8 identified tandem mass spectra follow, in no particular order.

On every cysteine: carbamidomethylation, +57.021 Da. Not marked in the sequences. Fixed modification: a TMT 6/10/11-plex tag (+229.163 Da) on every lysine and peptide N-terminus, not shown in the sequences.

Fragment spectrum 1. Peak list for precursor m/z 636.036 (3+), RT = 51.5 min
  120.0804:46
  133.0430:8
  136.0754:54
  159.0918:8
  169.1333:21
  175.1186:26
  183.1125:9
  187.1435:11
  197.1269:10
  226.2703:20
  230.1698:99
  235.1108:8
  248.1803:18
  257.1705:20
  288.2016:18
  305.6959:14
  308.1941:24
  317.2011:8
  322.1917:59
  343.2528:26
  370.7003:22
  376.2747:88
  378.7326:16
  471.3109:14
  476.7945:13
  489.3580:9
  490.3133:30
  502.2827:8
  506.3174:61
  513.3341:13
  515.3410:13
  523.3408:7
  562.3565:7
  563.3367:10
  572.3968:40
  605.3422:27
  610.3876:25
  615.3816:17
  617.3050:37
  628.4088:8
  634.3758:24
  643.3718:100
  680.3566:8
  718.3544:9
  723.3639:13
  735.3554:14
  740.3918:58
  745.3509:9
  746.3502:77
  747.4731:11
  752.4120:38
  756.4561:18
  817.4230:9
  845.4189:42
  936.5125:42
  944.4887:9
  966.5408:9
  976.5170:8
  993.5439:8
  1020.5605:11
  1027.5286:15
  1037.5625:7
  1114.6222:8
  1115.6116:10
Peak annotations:
  175.1186 y1
  288.2016 y2
  740.3918 y6
  370.7003 y6²⁺
  936.5125 y8
  1037.5625 y9
  343.2528 b1
  506.3174 b2
  643.3718 b3
  322.1917 b3²⁺
  756.4561 b4
  378.7326 b4²⁺
  723.3639 y6-NH3
  476.7945 b6-H2O²⁺
  615.3816 a3
  136.0754 Y immonium
  230.1698 cleaved tag
Rank 1: LYHILTPVPPEELR
Estimated confidence: confident

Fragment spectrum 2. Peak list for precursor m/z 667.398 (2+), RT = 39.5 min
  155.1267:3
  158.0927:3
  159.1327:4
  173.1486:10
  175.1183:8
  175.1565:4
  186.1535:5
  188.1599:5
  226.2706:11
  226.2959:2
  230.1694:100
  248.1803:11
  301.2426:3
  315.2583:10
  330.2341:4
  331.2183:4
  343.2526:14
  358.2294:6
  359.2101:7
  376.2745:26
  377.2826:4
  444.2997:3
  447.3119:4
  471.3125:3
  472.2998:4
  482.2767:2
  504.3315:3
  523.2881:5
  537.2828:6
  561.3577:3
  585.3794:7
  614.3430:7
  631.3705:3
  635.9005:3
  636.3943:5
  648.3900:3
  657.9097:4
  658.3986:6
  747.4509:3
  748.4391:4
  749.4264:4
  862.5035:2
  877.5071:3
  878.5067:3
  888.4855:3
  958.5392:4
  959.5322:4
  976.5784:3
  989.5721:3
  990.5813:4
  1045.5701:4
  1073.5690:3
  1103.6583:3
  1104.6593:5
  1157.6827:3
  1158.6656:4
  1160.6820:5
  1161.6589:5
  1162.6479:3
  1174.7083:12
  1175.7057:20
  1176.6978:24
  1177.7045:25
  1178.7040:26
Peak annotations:
  376.2745 y1
  504.3315 y2
  749.4264 y4
  862.5035 y5
  359.2101 b1
  472.2998 b2
  585.3794 b3
  958.5392 b6
  331.2183 a1
  444.2997 a2
  658.3986 p-H2O²⁺
  230.1694 cleaved tag
Rank 1: ELLMNQK
Estimated confidence: probable

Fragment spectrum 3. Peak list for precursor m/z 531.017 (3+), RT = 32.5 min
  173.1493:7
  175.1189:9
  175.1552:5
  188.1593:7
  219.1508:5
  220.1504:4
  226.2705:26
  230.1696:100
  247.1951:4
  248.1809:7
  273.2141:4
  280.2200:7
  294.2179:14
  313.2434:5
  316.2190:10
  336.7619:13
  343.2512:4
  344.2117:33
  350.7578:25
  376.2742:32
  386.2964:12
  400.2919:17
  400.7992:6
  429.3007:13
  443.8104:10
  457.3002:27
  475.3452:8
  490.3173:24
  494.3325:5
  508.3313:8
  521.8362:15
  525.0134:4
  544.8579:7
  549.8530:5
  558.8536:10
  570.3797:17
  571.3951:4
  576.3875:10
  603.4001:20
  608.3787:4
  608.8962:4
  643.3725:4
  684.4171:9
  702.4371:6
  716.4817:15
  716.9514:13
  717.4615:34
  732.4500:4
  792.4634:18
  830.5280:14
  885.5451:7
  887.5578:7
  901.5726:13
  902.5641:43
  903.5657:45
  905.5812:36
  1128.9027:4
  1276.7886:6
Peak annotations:
  376.2742 y1
  475.3452 y2
  576.3875 y3
  792.4634 y5
  294.2179 b1²⁺
  350.7578 b2²⁺
  400.2919 b3²⁺
  443.8104 b4²⁺
  508.3313 b5²⁺
  558.8536 b6²⁺
  608.3787 b7²⁺
  344.2117 y4-H2O²⁺
  549.8530 b6-H2O²⁺
  525.0134 p-H2O³⁺
  230.1696 cleaved tag
Rank 1: KLVSETVK
Estimated confidence: confident

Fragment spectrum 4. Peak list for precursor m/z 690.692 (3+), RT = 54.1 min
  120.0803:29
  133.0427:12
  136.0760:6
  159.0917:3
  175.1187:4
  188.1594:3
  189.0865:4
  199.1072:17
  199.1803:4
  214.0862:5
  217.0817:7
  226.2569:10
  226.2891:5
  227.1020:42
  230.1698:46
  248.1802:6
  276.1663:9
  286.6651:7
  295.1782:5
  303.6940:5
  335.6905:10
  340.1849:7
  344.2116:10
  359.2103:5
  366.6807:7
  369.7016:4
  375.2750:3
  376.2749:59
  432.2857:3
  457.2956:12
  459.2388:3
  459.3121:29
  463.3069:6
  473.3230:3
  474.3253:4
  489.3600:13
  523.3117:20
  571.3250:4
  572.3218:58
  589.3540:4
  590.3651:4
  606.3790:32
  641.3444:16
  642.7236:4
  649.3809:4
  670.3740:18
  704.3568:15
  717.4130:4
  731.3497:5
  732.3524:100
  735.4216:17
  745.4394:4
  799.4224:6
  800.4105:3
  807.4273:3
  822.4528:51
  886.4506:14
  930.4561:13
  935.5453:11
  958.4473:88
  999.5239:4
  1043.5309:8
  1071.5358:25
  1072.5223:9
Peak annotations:
  376.2749 y1
  523.3117 y2
  670.3740 y3
  335.6905 y3²⁺
  799.4224 y4
  886.4506 y5
  344.2116 b1
  457.2956 b2
  572.3218 b3
  732.3524 b4
  958.4473 b6
  1071.5358 b7
  459.3121 y2-CH4SO
  606.3790 y3-CH4SO
  303.6940 y3-CH4SO²⁺
  735.4216 y4-CH4SO
  822.4528 y5-CH4SO
  704.3568 a4
  930.4561 a6
  1043.5309 a7
  189.0865 internal-SE-CO
  199.1072 internal-PE-CO
  217.0817 internal-SE
  227.1020 internal-PE
  340.1849 internal-PEL
  120.0803 F immonium
  133.0427 C(cam) immonium
  230.1698 cleaved tag
Rank 1: NLDCPELISEFM(+15.99)K
Estimated confidence: confident

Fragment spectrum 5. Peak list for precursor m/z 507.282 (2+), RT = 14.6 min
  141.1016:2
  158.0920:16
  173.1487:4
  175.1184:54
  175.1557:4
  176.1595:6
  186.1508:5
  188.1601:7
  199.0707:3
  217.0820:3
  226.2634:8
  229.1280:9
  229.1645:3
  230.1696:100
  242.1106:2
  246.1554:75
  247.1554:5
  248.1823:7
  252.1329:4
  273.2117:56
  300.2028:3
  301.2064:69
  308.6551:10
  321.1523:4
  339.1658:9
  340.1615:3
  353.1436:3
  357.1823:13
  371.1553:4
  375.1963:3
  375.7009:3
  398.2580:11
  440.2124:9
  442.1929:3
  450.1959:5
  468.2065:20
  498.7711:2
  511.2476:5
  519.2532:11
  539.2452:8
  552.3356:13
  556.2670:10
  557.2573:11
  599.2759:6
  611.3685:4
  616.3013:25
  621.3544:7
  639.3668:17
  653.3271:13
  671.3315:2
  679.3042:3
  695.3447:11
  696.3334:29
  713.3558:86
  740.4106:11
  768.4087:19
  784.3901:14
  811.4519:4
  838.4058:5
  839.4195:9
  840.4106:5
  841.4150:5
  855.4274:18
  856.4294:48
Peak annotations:
  175.1184 y1
  246.1554 y2
  375.1963 y3
  519.2532 y5
  616.3013 y6
  308.6551 y6²⁺
  713.3558 y7
  357.1823 y7²⁺
  301.2064 b1
  398.2580 b2
  552.3356 b4
  639.3668 b5
  768.4087 b6
  158.0920 y1-NH3
  229.1280 y2-NH3
  599.2759 y6-NH3
  695.3447 y7-H2O
  696.3334 y7-NH3
  621.3544 b5-H2O
  273.2117 a1
  611.3685 a5
  740.4106 a6
  498.7711 p-NH3²⁺
  199.0707 internal-SE-H2O
  217.0820 internal-SE
  242.1106 internal-PGS
  252.1329 internal-PPG
  339.1658 internal-PPGS
  371.1553 internal-PGSE
  442.1929 internal-PGSEA
  468.2065 internal-PPGSE
  539.2452 internal-PPGSEA
  230.1696 cleaved tag
Rank 1: APPGSEAR
Estimated confidence: confident

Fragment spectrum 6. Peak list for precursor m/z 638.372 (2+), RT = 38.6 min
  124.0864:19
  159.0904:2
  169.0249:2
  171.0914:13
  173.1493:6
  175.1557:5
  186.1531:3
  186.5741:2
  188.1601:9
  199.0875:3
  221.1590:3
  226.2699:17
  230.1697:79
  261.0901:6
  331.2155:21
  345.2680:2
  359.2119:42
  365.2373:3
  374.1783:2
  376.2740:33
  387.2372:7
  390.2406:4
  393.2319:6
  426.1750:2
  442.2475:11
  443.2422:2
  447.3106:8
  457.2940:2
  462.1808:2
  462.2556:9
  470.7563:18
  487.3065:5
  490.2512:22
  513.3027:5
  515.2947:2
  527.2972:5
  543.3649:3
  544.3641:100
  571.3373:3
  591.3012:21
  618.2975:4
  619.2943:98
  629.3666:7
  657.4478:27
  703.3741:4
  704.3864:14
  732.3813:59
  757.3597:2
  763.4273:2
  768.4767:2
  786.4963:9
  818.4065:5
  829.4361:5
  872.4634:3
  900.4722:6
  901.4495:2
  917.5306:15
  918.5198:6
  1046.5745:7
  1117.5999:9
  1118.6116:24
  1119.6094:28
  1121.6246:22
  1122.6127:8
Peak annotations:
  376.2740 y1
  447.3106 y2
  544.3641 y3
  657.4478 y4
  786.4963 y5
  917.5306 y6
  359.2119 b1
  490.2512 b2
  619.2943 b3
  732.3813 b4
  829.4361 b5
  900.4722 b6
  768.4767 y5-H2O
  331.2155 a1
  462.2556 a2
  591.3012 a3
  704.3864 a4
  629.3666 p-H2O²⁺
  261.0901 internal-ME
  230.1697 cleaved tag
Rank 1: EMELPAK
Estimated confidence: confident

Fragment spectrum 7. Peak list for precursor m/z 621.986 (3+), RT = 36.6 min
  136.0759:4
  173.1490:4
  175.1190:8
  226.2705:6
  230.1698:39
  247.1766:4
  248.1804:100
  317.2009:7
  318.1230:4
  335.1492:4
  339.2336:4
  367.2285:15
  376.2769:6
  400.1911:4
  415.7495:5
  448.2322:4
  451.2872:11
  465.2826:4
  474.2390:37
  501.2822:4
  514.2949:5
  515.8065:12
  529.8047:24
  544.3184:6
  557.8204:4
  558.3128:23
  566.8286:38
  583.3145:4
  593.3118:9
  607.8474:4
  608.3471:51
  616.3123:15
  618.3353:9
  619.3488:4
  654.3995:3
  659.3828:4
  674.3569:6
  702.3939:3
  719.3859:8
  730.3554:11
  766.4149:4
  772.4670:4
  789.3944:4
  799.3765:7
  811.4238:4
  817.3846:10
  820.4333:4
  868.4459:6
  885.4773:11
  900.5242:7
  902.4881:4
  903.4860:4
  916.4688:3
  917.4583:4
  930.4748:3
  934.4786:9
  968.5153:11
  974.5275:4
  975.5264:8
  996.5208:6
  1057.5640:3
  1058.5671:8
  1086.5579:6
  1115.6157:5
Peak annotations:
  175.1190 y1
  335.1492 y2
  448.2322 y3
  618.3353 y5
  719.3859 y6
  820.4333 y7
  934.4786 y8
  317.2009 b1
  501.2822 b3
  616.3123 b4
  730.3554 b5
  817.3846 b6
  930.4748 b7
  318.1230 y2-NH3
  916.4688 y8-H2O
  917.4583 y8-NH3
  799.3765 b6-H2O
  789.3944 a6
  230.1698 cleaved tag
Rank 1: SPSDNSLNTTGIICR
Estimated confidence: confident

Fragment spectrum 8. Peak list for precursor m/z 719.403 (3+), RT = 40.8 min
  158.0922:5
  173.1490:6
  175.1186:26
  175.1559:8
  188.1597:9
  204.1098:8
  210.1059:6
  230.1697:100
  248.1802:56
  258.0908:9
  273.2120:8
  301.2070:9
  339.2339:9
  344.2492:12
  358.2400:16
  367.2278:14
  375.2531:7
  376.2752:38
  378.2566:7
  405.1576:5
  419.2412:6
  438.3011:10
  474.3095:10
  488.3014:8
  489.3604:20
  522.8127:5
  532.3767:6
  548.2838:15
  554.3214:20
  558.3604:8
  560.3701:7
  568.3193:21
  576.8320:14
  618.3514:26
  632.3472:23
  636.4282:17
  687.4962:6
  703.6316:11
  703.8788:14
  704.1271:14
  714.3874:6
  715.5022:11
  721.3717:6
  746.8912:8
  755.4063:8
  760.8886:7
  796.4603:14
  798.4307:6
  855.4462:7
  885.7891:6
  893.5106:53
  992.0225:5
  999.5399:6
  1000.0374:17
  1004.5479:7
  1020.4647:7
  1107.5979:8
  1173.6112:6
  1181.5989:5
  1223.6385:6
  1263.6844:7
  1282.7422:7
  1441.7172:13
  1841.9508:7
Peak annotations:
  376.2752 y1
  489.3604 y2
  636.4282 y3
  796.4603 y4
  893.5106 y5
  1181.5989 y7
  1441.7172 y9
  721.3717 y9²⁺
  301.2070 b1
  488.3014 b5²⁺
  568.3193 b6²⁺
  1263.6844 b7
  632.3472 b7²⁺
  760.8886 b9²⁺
  1004.5479 y6-NH3
  273.2120 a1
  687.4962 a3
  405.1576 internal-PCF
  230.1697 cleaved tag
Rank 1: AGKPYCQPCFLK
Estimated confidence: confident

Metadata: The biological material was derived from Homo sapiens. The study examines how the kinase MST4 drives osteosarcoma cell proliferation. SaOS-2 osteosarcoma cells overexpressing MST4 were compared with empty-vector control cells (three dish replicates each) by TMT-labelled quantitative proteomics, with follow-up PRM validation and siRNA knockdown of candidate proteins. Cell pellets lysed in SDT buffer, FASP trypsin digestion, TMT 6-plex labelling, high-pH reverse-phase fractionation, nanoLC C18 separation, Orbitrap data-dependent top10 HCD acquisition in positive mode. Proteolytic enzyme: trypsin. Peptides were fragmented with HCD and the spectra were recorded on Orbitrap Fusion.